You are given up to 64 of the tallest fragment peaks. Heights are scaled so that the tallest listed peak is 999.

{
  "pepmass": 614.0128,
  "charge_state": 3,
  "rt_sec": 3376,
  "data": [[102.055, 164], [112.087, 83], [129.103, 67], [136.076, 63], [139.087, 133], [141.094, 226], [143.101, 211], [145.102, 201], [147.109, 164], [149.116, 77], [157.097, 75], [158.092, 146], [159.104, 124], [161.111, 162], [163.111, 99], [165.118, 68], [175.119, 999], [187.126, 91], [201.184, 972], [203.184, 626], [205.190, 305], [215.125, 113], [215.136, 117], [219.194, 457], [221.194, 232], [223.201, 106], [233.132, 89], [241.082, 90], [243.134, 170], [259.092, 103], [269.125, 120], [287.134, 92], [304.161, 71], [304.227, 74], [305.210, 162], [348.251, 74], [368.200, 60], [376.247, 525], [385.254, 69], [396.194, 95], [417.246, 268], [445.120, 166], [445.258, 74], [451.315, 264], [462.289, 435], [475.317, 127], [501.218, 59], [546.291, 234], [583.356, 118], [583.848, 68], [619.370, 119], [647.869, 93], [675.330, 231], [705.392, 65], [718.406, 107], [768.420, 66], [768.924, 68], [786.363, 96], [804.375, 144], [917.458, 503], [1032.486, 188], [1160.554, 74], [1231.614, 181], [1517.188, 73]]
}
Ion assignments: 175.119 = y1 | 304.161 = y2 | 417.246 = y3 | 546.291 = y4 | 675.330 = y5 | 804.375 = y6 | 917.458 = y7 | 1032.486 = y8 | 376.247 = b1 | 462.289 = b3^2+ | 583.356 = b5^2+ | 158.092 = y1-NH3 | 287.134 = y2-NH3 | 786.363 = y6-H2O | 348.251 = a1 | 501.218 = internal LEEE | 102.055 = immonium E | 112.087 = immonium R-NH3 | 305.210 = cleaved tag | 583.848 = b5^2+ iso1
Possible identities:
- [+304.2054]-AK[+304.2054]DLEEELER (confidence 0.99)
Calculated mass: 1839.0199 Da | Cleavages seen: 9 of 9 | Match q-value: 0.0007 | Source protein: Melanoma inhibitory activity protein 2 (Mia2, A0A8I5ZSK4) | Location: 1039-1048

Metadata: Sample: Rattus rattus. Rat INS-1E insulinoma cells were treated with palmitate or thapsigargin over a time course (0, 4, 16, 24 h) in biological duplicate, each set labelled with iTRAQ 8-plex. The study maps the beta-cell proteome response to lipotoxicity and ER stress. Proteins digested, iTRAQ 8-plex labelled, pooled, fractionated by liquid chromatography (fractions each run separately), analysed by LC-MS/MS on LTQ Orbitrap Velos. Sample details: material: INS-1E insulinoma cells; strain: INS-1E. The sample was digested using trypsin. The fragmentation method was HCD, and the measurements were made on LTQ Orbitrap Velos.